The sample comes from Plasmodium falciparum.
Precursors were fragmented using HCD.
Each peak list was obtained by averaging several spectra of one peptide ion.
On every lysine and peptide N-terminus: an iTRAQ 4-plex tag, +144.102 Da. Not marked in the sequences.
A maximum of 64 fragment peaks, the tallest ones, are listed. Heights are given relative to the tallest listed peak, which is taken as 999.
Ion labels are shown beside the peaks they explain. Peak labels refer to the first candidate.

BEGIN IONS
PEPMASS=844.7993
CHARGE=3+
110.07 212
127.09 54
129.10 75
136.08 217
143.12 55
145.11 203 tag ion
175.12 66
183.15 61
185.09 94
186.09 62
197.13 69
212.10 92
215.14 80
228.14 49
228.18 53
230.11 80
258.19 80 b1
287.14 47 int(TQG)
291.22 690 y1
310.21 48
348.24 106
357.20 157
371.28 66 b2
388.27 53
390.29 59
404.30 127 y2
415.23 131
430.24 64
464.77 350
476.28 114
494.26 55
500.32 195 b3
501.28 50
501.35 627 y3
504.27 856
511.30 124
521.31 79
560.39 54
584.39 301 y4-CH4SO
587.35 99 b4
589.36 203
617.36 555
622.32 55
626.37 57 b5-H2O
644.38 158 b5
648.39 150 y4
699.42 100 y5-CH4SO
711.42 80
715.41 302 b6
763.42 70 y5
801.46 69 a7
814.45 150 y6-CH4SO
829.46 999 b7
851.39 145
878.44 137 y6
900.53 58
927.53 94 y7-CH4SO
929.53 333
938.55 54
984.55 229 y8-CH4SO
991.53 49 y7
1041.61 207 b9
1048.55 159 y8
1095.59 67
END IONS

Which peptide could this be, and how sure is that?
ILESGANVILTTQGIDDM(+15.99)PLK (confident, 99%)

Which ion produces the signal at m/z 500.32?
You are looking at b3 at m/z 500.32, which corresponds to the first 3 residues (ILE), charge 1+.

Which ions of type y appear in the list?
y1, y2, y3, y4, y5, y6, y7 and y8.